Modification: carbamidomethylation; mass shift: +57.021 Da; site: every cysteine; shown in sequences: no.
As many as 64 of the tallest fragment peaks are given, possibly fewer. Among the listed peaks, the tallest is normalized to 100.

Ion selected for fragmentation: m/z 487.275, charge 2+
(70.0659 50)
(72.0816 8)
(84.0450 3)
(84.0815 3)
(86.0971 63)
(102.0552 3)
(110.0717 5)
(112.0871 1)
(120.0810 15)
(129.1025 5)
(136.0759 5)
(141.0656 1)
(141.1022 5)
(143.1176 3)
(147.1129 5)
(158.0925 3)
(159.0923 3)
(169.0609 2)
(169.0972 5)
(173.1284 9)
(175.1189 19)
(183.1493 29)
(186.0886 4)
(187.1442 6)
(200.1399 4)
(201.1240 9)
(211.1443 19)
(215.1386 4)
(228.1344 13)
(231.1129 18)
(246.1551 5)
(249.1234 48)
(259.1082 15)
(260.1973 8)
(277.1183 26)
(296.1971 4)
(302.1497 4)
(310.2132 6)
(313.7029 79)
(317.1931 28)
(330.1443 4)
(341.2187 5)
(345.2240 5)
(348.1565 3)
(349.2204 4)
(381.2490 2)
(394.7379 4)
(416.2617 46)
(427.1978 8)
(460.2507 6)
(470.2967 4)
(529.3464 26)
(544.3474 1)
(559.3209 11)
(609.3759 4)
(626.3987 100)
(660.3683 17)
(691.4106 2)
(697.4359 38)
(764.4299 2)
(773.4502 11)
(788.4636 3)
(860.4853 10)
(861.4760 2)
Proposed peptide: EFAPLVAAR
Certainty: secure, 99%
Other possibilities: none close
Molecular formula: C45H72N12O12
Theoretical neutral mass: 972.5393 Da
Bonds covered: 7 of 8
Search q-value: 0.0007
Protein match: RNA pyrophosphohydrolase (rppH, A0A3G8M5M8)
Location: 168-176
Order taken from the database: E1-F2
Identified fragments:
(70.0659 50) (imm(P))
(72.0816 8) (imm(V))
(84.0450 3) (imm(E-H2O))
(84.0815 3) (?)
(86.0971 63) (imm(L/I))
(102.0552 3) (a1+)
(110.0717 5) (?)
(112.0871 1) (imm(R-NH3))
(120.0810 15) (imm(F))
(129.1025 5) (?)
(136.0759 5) (?)
(141.0656 1) (?)
(141.1022 5) (int. AP-CO)
(143.1176 3) (?)
(147.1129 5) (?)
(158.0925 3) (y1-NH3+)
(159.0923 3) (?)
(169.0609 2) (?)
(169.0972 5) (int. AP)
(173.1284 9) (?)
(175.1189 19) (y1+)
(183.1493 29) (int. PL-CO)
(186.0886 4) (?)
(187.1442 6) (?)
(200.1399 4) (?)
(201.1240 9) (?)
(211.1443 19) (int. PL)
(215.1386 4) (?)
(228.1344 13) (?)
(231.1129 18) (?)
(246.1551 5) (y2+)
(249.1234 48) (a2+)
(259.1082 15) (b2-H2O+)
(260.1973 8) (?)
(277.1183 26) (b2+)
(296.1971 4) (?)
(302.1497 4) (?)
(310.2132 6) (int. PLV)
(313.7029 79) (y6++)
(317.1931 28) (y3+)
(330.1443 4) (b3-H2O+)
(341.2187 5) (?)
(345.2240 5) (?)
(348.1565 3) (b3+)
(349.2204 4) (y7++)
(381.2490 2) (int. APLV)
(394.7379 4) (?)
(416.2617 46) (y4+)
(427.1978 8) (b4-H2O+)
(460.2507 6) (?)
(470.2967 4) (?)
(529.3464 26) (y5+)
(544.3474 1) (?)
(559.3209 11) (?)
(609.3759 4) (y6-NH3+)
(626.3987 100) (y6+)
(660.3683 17) (?)
(691.4106 2) (?)
(697.4359 38) (y7+)
(764.4299 2) (?)
(773.4502 11) (?)
(788.4636 3) (?)
(860.4853 10) (?)
(861.4760 2) (?)
Further peaks fit a co-eluting peptide: LSLTVDAVR [z=2] - 201.1240: b2+, 345.2240: y3+, 460.2507: y4+, 559.3209: y5+, 660.3683: y6+, 773.4502: y7+, 860.4853: y8+

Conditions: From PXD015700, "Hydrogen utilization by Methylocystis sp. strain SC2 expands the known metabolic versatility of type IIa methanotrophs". Source organism: Methylocystis hydrogenophila. The sample: strain: SC2; material: cells. Proteins were proteolysed with trypsin. The data come from Q Exactive.